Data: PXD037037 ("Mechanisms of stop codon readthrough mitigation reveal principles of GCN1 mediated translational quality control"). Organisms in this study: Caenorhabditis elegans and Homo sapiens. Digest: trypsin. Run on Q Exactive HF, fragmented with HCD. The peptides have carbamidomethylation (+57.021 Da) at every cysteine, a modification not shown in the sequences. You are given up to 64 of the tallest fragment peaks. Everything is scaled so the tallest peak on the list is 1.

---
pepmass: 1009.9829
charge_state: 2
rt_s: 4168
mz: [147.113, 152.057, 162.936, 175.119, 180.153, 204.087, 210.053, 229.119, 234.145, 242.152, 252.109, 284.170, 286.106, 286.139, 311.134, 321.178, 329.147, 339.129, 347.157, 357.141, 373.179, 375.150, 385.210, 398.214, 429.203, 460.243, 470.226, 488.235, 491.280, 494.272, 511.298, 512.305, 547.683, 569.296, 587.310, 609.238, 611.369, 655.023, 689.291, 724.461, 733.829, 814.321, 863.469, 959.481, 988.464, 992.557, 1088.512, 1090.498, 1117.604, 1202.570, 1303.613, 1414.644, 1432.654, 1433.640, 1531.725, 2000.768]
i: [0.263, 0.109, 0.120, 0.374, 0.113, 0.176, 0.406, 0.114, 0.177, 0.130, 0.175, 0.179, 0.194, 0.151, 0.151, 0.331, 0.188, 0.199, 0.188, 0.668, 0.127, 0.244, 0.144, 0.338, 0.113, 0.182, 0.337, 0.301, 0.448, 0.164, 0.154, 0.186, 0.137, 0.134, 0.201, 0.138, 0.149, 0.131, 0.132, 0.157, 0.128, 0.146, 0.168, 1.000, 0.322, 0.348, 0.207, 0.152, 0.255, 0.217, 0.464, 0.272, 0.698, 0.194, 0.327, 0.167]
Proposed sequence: ESSALVETNEPNEQGLSSK (secure)
Mods: none; Theoretical neutral mass: 2017.9440 Da; Backbone bonds with an ion: 11 of 18; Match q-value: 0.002; Organism: Caenorhabditis elegans; Measured neutral mass: 2017.951 Da; Residues the ladder does not order: E1-A4, P11-Q14, G15-L16
Fragment ions:
959.481: y9
1432.654: y13
357.141: b4-H2O
1303.613: y12
491.280: y5
470.226: b5-H2O
321.178: y3
1531.725: y14
488.235: b5
1414.644: y13-H2O
147.113: y1
375.150: b4
1202.570: y11
1088.512: y10
587.310: b6
286.106: b3-H2O
347.157: a4
460.243: a5
234.145: y2
569.296: b6-H2O
229.119: internal VE